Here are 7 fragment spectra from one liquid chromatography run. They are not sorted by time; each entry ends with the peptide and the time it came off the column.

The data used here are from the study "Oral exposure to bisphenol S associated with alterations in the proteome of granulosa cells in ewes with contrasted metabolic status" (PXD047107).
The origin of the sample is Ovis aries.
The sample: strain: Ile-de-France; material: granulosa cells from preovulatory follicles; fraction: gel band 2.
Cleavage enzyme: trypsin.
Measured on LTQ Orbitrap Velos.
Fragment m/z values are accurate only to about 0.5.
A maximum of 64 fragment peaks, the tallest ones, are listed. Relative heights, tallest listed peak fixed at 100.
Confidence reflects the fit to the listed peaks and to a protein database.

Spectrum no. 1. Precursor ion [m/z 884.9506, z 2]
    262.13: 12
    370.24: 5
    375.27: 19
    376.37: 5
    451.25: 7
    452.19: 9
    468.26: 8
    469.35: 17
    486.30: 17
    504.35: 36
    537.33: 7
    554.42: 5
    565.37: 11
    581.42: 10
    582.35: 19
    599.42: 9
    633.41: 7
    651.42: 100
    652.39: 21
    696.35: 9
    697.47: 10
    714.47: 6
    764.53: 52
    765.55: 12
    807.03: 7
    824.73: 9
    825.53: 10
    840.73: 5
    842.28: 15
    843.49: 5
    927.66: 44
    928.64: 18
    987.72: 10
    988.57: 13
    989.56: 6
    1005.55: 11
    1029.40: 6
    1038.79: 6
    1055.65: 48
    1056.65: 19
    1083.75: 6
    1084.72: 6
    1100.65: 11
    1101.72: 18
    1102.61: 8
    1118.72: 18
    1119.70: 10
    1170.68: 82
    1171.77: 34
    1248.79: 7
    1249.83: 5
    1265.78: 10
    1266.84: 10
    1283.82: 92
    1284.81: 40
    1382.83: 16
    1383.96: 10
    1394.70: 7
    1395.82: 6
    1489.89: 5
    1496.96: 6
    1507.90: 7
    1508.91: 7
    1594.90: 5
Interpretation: GNTNVLDQYIFELSR (confidence 0.99)
Peak identities:
    262.13: 12 y2
    370.24: 5 b4-NH3
    375.27: 19 y3
    376.37: 5 y3 M+1
    451.25: 7 ?
    452.19: 9 ?
    468.26: 8 b5-H2O
    469.35: 17 b5-NH3
    486.30: 17 b5
    504.35: 36 y4
    537.33: 7 ?
    554.42: 5 ?
    565.37: 11 ?
    581.42: 10 b6-H2O
    582.35: 19 b6-NH3
    599.42: 9 b6
    633.41: 7 ?
    651.42: 100 y5
    652.39: 21 y5 M+1
    696.35: 9 b7-H2O
    697.47: 10 b7-NH3
    714.47: 6 b7
    764.53: 52 y6
    765.55: 12 y6 M+1
    807.03: 7 ?
    824.73: 9 ?
    825.53: 10 b8-NH3
    840.73: 5 ?
    842.28: 15 ?
    843.49: 5 ?
    927.66: 44 y7
    928.64: 18 y7 M+1
    987.72: 10 ?
    988.57: 13 b9-NH3
    989.56: 6 b9-NH3 M+1
    1005.55: 11 b9
    1029.40: 6 ?
    1038.79: 6 ?
    1055.65: 48 y8
    1056.65: 19 y8 M+1
    1083.75: 6 ?
    1084.72: 6 ?
    1100.65: 11 b10-H2O
    1101.72: 18 ?
    1102.61: 8 ?
    1118.72: 18 b10
    1119.70: 10 b10 M+1
    1170.68: 82 y9
    1171.77: 34 y9 M+1
    1248.79: 7 b11-NH3
    1249.83: 5 b11-NH3 M+1
    1265.78: 10 b11 or y10-H2O
    1266.84: 10 ?
    1283.82: 92 y10
    1284.81: 40 y10 M+1
    1382.83: 16 y11
    1383.96: 10 y11 M+1
    1394.70: 7 b12
    1395.82: 6 b12 M+1
    1489.89: 5 b13-H2O
    1496.96: 6 y12
    1507.90: 7 b13
    1508.91: 7 b13 M+1
    1594.90: 5 b14
Elution time: 84.3 minutes

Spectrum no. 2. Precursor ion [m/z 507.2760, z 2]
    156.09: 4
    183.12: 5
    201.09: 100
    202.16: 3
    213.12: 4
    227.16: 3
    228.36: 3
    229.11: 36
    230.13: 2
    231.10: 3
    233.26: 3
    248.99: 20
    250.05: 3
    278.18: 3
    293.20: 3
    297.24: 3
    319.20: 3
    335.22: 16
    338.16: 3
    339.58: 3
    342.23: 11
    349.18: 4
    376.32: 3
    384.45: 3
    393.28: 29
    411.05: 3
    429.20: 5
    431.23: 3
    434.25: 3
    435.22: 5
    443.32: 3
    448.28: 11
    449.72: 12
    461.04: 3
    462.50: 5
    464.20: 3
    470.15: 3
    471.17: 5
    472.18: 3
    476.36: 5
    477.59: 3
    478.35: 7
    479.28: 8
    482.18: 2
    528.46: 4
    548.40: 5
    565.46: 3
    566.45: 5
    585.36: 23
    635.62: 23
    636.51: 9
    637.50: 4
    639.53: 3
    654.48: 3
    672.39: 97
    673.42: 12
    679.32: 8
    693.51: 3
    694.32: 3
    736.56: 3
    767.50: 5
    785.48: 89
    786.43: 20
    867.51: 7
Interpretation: DILSHLGMK (confidence 0.99)
Peak identities:
    156.09: 4 ?
    183.12: 5 ?
    201.09: 100 a2
    202.16: 3 ?
    213.12: 4 ?
    227.16: 3 ?
    228.36: 3 ?
    229.11: 36 b2
    230.13: 2 ?
    231.10: 3 ?
    233.26: 3 ?
    248.99: 20 ?
    250.05: 3 ?
    278.18: 3 y2
    293.20: 3 ?
    297.24: 3 ?
    319.20: 3 ?
    335.22: 16 y3
    338.16: 3 ?
    339.58: 3 ?
    342.23: 11 b3
    349.18: 4 ?
    376.32: 3 ?
    384.45: 3 ?
    393.28: 29 y7^2+
    411.05: 3 ?
    429.20: 5 b4
    431.23: 3 y4-NH3
    434.25: 3 ?
    435.22: 5 ?
    443.32: 3 ?
    448.28: 11 y4
    449.72: 12 y8^2+
    461.04: 3 ?
    462.50: 5 ?
    464.20: 3 ?
    470.15: 3 ?
    471.17: 5 ?
    472.18: 3 ?
    476.36: 5 ?
    477.59: 3 ?
    478.35: 7 ?
    479.28: 8 ?
    482.18: 2 ?
    528.46: 4 ?
    548.40: 5 b5-H2O
    565.46: 3 ?
    566.45: 5 b5
    585.36: 23 y5
    635.62: 23 ?
    636.51: 9 ?
    637.50: 4 ?
    639.53: 3 ?
    654.48: 3 ?
    672.39: 97 y6
    673.42: 12 y6 M+1
    679.32: 8 b6
    693.51: 3 ?
    694.32: 3 ?
    736.56: 3 b7
    767.50: 5 y7-H2O
    785.48: 89 y7
    786.43: 20 y7 M+1
    867.51: 7 b8
Elution time: 55.0 minutes

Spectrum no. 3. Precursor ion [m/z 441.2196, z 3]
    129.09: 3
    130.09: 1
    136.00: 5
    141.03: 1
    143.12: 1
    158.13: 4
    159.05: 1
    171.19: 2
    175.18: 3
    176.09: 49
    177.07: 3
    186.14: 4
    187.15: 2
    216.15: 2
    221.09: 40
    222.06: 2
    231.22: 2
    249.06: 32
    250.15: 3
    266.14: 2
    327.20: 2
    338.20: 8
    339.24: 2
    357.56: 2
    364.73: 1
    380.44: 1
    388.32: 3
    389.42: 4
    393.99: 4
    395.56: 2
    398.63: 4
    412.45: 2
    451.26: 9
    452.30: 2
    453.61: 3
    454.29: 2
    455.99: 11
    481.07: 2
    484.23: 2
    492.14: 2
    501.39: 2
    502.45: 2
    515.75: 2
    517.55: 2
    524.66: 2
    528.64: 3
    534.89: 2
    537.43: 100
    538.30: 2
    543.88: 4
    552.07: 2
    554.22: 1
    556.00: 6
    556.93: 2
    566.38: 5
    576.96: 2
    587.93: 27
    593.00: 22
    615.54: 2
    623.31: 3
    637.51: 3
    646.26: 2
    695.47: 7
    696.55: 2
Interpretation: FTYSKEDIYR (confidence 0.99)
Peak identities:
    129.09: 3 ?
    130.09: 1 ?
    136.00: 5 ?
    141.03: 1 ?
    143.12: 1 ?
    158.13: 4 y1-NH3
    159.05: 1 ?
    171.19: 2 ?
    175.18: 3 y1
    176.09: 49 ?
    177.07: 3 ?
    186.14: 4 ?
    187.15: 2 ?
    216.15: 2 ?
    221.09: 40 a2
    222.06: 2 ?
    231.22: 2 b2-H2O
    249.06: 32 b2
    250.15: 3 ?
    266.14: 2 ?
    327.20: 2 ?
    338.20: 8 y2
    339.24: 2 ?
    357.56: 2 ?
    364.73: 1 ?
    380.44: 1 ?
    388.32: 3 ?
    389.42: 4 ?
    393.99: 4 ?
    395.56: 2 ?
    398.63: 4 ?
    412.45: 2 ?
    451.26: 9 y3
    452.30: 2 y3 M+1
    453.61: 3 ?
    454.29: 2 ?
    455.99: 11 y7^2+
    481.07: 2 ?
    484.23: 2 ?
    492.14: 2 ?
    501.39: 2 ?
    502.45: 2 ?
    515.75: 2 ?
    517.55: 2 ?
    524.66: 2 ?
    528.64: 3 ?
    534.89: 2 ?
    537.43: 100 y8^2+
    538.30: 2 ?
    543.88: 4 ?
    552.07: 2 ?
    554.22: 1 ?
    556.00: 6 ?
    556.93: 2 ?
    566.38: 5 y4
    576.96: 2 ?
    587.93: 27 y9^2+
    593.00: 22 ?
    615.54: 2 ?
    623.31: 3 ?
    637.51: 3 ?
    646.26: 2 ?
    695.47: 7 y5
    696.55: 2 y5 M+1
Elution time: 32.0 minutes

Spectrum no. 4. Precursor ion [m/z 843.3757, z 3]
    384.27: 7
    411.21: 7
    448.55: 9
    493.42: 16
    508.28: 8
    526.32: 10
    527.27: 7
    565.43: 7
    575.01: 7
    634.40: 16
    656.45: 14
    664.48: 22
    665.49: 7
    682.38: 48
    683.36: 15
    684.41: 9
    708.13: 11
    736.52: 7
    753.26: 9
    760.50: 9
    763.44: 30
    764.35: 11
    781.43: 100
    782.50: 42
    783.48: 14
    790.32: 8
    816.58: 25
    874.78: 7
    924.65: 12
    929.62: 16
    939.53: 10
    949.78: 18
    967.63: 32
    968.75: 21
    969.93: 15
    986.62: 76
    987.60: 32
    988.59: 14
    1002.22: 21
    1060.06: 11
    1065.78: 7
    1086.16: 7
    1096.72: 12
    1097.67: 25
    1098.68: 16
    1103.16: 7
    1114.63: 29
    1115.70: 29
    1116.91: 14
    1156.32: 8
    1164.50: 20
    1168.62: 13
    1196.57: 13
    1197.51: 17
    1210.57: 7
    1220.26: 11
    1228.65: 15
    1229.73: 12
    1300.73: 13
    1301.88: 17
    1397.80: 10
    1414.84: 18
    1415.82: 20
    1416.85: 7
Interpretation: HGTDDGVVWM[+15.9949]NWQGSWYSMKK (confidence 0.99)
Peak identities:
    384.27: 7 ?
    411.21: 7 b4
    448.55: 9 ?
    493.42: 16 y4
    508.28: 8 b5-H2O
    526.32: 10 b5
    527.27: 7 ?
    565.43: 7 b6-H2O
    575.01: 7 ?
    634.40: 16 ?
    656.45: 14 y5
    664.48: 22 b7-H2O
    665.49: 7 b7-H2O M+1
    682.38: 48 b7
    683.36: 15 b7 M+1
    684.41: 9 ?
    708.13: 11 y11^2+ or b12^2+
    736.52: 7 ?
    753.26: 9 ?
    760.50: 9 ?
    763.44: 30 ?
    764.35: 11 ?
    781.43: 100 b8 or y12^2+
    782.50: 42 ?
    783.48: 14 ?
    790.32: 8 ?
    816.58: 25 ?
    874.78: 7 y13^2+
    924.65: 12 ?
    929.62: 16 y7
    939.53: 10 a9
    949.78: 18 ?
    967.63: 32 b9
    968.75: 21 b9 M+1
    969.93: 15 ?
    986.62: 76 y8
    987.60: 32 y8 M+1
    988.59: 14 ?
    1002.22: 21 y16^2+
    1060.06: 11 ?
    1065.78: 7 ?
    1086.16: 7 ?
    1096.72: 12 ?
    1097.67: 25 y9-NH3
    1098.68: 16 y9-NH3 M+1
    1103.16: 7 ?
    1114.63: 29 y9 or b10
    1115.70: 29 ?
    1116.91: 14 ?
    1156.32: 8 ?
    1164.50: 20 ?
    1168.62: 13 ?
    1196.57: 13 ?
    1197.51: 17 ?
    1210.57: 7 b11-H2O
    1220.26: 11 ?
    1228.65: 15 b11
    1229.73: 12 b11 M+1
    1300.73: 13 y10
    1301.88: 17 ?
    1397.80: 10 y11-NH3
    1414.84: 18 y11
    1415.82: 20 ?
    1416.85: 7 ?
Elution time: 68.0 minutes

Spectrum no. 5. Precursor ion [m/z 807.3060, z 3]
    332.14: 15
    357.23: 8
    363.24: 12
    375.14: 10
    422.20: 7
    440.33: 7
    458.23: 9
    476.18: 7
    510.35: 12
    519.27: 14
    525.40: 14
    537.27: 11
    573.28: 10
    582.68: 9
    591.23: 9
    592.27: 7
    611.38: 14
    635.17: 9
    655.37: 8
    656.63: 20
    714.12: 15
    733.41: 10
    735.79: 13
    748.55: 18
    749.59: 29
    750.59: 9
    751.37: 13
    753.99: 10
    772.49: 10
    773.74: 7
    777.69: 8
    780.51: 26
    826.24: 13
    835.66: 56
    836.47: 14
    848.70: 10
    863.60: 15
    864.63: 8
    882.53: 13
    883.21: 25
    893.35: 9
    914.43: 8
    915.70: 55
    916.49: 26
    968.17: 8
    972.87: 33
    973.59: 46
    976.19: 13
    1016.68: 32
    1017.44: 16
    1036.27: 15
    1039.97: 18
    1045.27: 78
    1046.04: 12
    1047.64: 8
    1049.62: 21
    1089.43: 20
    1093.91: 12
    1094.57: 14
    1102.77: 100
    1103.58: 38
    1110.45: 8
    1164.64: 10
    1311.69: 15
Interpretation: SEDGSDC[+57.0215]GDADFDWDHTFSTR (confidence 0.99)
Peak identities:
    332.14: 15 b3
    357.23: 8 ?
    363.24: 12 y3
    375.14: 10 ?
    422.20: 7 ?
    440.33: 7 ?
    458.23: 9 b5-H2O
    476.18: 7 b5
    510.35: 12 y4
    519.27: 14 ?
    525.40: 14 y8^2+
    537.27: 11 ?
    573.28: 10 b6-H2O
    582.68: 9 ?
    591.23: 9 b6
    592.27: 7 ?
    611.38: 14 y5
    635.17: 9 ?
    655.37: 8 ?
    656.63: 20 y10^2+
    714.12: 15 y11^2+
    733.41: 10 b7-H2O
    735.79: 13 ?
    748.55: 18 y6
    749.59: 29 y12^2+
    750.59: 9 ?
    751.37: 13 b7
    753.99: 10 ?
    772.49: 10 ?
    773.74: 7 ?
    777.69: 8 ?
    780.51: 26 ?
    826.24: 13 ?
    835.66: 56 y14^2+
    836.47: 14 ?
    848.70: 10 ?
    863.60: 15 y7
    864.63: 8 y7 M+1
    882.53: 13 ?
    883.21: 25 ?
    893.35: 9 ?
    914.43: 8 ?
    915.70: 55 y15^2+
    916.49: 26 ?
    968.17: 8 ?
    972.87: 33 y16^2+
    973.59: 46 ?
    976.19: 13 ?
    1016.68: 32 y17^2+
    1017.44: 16 ?
    1036.27: 15 ?
    1039.97: 18 ?
    1045.27: 78 y18^2+
    1046.04: 12 ?
    1047.64: 8 ?
    1049.62: 21 y8
    1089.43: 20 ?
    1093.91: 12 ?
    1094.57: 14 ?
    1102.77: 100 y19^2+
    1103.58: 38 ?
    1110.45: 8 ?
    1164.64: 10 y9
    1311.69: 15 y10
Elution time: 67.1 minutes

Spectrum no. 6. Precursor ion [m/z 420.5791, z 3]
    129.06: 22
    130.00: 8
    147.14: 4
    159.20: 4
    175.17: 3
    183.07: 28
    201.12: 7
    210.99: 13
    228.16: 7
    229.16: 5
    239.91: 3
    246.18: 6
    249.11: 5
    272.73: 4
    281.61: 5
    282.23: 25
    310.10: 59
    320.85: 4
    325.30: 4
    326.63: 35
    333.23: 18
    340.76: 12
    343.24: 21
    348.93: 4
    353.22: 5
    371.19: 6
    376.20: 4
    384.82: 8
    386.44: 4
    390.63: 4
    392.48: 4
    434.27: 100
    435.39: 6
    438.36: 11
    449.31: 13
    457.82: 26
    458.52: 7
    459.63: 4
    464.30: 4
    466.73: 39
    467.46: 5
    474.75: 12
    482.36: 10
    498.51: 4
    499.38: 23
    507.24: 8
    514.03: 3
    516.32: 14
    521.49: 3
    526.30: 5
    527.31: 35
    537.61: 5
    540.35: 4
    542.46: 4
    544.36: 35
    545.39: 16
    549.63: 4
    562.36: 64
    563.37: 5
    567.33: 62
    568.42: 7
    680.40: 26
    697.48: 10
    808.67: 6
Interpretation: EVVKEIQTSVK (confidence 0.99)
Peak identities:
    129.06: 22 y1-H2O
    130.00: 8 ?
    147.14: 4 y1
    159.20: 4 ?
    175.17: 3 ?
    183.07: 28 ?
    201.12: 7 a2
    210.99: 13 b2-H2O
    228.16: 7 ?
    229.16: 5 ?
    239.91: 3 ?
    246.18: 6 y2
    249.11: 5 ?
    272.73: 4 ?
    281.61: 5 ?
    282.23: 25 ?
    310.10: 59 b3-H2O
    320.85: 4 ?
    325.30: 4 ?
    326.63: 35 ?
    333.23: 18 y3
    340.76: 12 b6-H2O^2+
    343.24: 21 ?
    348.93: 4 ?
    353.22: 5 ?
    371.19: 6 ?
    376.20: 4 ?
    384.82: 8 ?
    386.44: 4 ?
    390.63: 4 ?
    392.48: 4 ?
    434.27: 100 y4
    435.39: 6 y4 M+1
    438.36: 11 b4-H2O
    449.31: 13 ?
    457.82: 26 y8-H2O^2+
    458.52: 7 ?
    459.63: 4 ?
    464.30: 4 b8^2+
    466.73: 39 y8^2+
    467.46: 5 ?
    474.75: 12 ?
    482.36: 10 ?
    498.51: 4 ?
    499.38: 23 ?
    507.24: 8 ?
    514.03: 3 ?
    516.32: 14 y9^2+
    521.49: 3 ?
    526.30: 5 ?
    527.31: 35 ?
    537.61: 5 ?
    540.35: 4 ?
    542.46: 4 ?
    544.36: 35 ?
    545.39: 16 ?
    549.63: 4 ?
    562.36: 64 y5
    563.37: 5 y5 M+1
    567.33: 62 b5-H2O
    568.42: 7 b5-H2O M+1
    680.40: 26 b6-H2O
    697.48: 10 ?
    808.67: 6 ?
Elution time: 24.8 minutes

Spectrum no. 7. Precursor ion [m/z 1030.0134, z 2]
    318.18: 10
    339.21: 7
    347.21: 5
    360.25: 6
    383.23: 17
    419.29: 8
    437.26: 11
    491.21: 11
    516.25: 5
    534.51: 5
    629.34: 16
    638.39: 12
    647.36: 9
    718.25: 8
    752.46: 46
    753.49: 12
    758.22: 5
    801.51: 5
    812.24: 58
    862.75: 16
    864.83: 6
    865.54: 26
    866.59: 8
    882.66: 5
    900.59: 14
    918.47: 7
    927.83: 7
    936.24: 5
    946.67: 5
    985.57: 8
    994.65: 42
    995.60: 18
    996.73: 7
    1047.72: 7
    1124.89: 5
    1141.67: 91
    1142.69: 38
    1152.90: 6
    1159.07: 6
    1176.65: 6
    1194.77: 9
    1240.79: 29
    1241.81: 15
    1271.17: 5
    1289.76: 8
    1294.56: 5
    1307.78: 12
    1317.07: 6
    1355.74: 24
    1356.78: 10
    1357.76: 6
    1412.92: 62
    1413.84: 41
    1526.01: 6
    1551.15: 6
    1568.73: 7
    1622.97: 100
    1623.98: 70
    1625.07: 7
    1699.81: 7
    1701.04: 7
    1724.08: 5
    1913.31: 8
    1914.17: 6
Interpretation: TSFTPIGDVFELNFMNVK (confidence 0.99)
Peak identities:
    318.18: 10 b3-H2O
    339.21: 7 ?
    347.21: 5 ?
    360.25: 6 y3
    383.23: 17 ?
    419.29: 8 b4-H2O
    437.26: 11 b4
    491.21: 11 y4
    516.25: 5 b5-H2O
    534.51: 5 b5
    629.34: 16 b6-H2O
    638.39: 12 y5
    647.36: 9 b6
    718.25: 8 ?
    752.46: 46 y6
    753.49: 12 y6 M+1
    758.22: 5 ?
    801.51: 5 b8-H2O
    812.24: 58 y14^2+
    862.75: 16 y15^2+
    864.83: 6 ?
    865.54: 26 y7
    866.59: 8 y7 M+1
    882.66: 5 ?
    900.59: 14 b9-H2O
    918.47: 7 b9
    927.83: 7 ?
    936.24: 5 y16^2+
    946.67: 5 ?
    985.57: 8 ?
    994.65: 42 y8
    995.60: 18 y8 M+1
    996.73: 7 ?
    1047.72: 7 b10-H2O
    1124.89: 5 ?
    1141.67: 91 y9
    1142.69: 38 y9 M+1
    1152.90: 6 ?
    1159.07: 6 ?
    1176.65: 6 b11-H2O
    1194.77: 9 b11
    1240.79: 29 y10
    1241.81: 15 y10 M+1
    1271.17: 5 ?
    1289.76: 8 b12-H2O
    1294.56: 5 ?
    1307.78: 12 b12
    1317.07: 6 ?
    1355.74: 24 y11
    1356.78: 10 y11 M+1
    1357.76: 6 ?
    1412.92: 62 y12
    1413.84: 41 y12 M+1
    1526.01: 6 ?
    1551.15: 6 ?
    1568.73: 7 b14
    1622.97: 100 y14
    1623.98: 70 y14 M+1
    1625.07: 7 ?
    1699.81: 7 b15
    1701.04: 7 ?
    1724.08: 5 y15
    1913.31: 8 ?
    1914.17: 6 ?
Elution time: 92.3 minutes